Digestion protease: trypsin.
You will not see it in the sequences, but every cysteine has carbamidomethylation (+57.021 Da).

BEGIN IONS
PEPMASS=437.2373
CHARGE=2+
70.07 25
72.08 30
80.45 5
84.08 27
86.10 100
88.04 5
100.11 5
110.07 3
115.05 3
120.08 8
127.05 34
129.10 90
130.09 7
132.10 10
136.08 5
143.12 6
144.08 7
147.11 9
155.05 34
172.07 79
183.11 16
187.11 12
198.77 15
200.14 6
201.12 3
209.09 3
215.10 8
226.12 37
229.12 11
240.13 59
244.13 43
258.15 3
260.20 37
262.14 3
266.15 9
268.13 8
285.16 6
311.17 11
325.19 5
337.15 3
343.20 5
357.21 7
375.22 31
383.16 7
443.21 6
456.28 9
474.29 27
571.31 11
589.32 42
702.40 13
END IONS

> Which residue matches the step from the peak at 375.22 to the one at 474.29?
The gap comes to 99.07. The residue that fits is valine (V), residue mass 99.07.

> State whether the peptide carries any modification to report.
No, there is none to report.

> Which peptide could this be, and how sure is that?
GNLDVDKL (almost certain, 99%)

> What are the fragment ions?
| m/z | ion |
|---|---|
| 132.10 | y1 |
| 260.20 | y2 |
| 375.22 | y3 |
| 474.29 | y4 |
| 589.32 | y5 |
| 702.40 | y6 |
| 172.07 | b2 |
| 285.16 | b3 |
| 357.21 | y3-H2O |
| 456.28 | y4-H2O |
| 571.31 | y5-H2O |
| 155.05 | b2-NH3 |
| 268.13 | b3-NH3 |
| 383.16 | b4-NH3 |
| 144.08 | a2 |
| 187.11 | internal-DV-CO |
| 201.12 | internal-LD-CO |
| 215.10 | internal-DV |
| 229.12 | internal-LD |
| 244.13 | internal-DK |
| 343.20 | internal-VDK |
| 443.21 | internal-LDVD |
| 72.08 | Imm-V |
| 84.08 | Imm-K-NH3 |
| 86.10 | Imm-L/I |
| 88.04 | Imm-D |

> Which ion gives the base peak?
The ion observed at m/z 86.10 is Imm-L/I. It represents the immonium ion of leucine or isoleucine.

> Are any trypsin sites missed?
Number missed: 1, directly after K7.

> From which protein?
Lipocalin/cytosolic fatty-acid binding domain-containing protein (Mup5, A0A8I6AJN1), residues 55 to 62; number of other genes with the same peptide: 13.

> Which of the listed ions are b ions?
b2 and b3.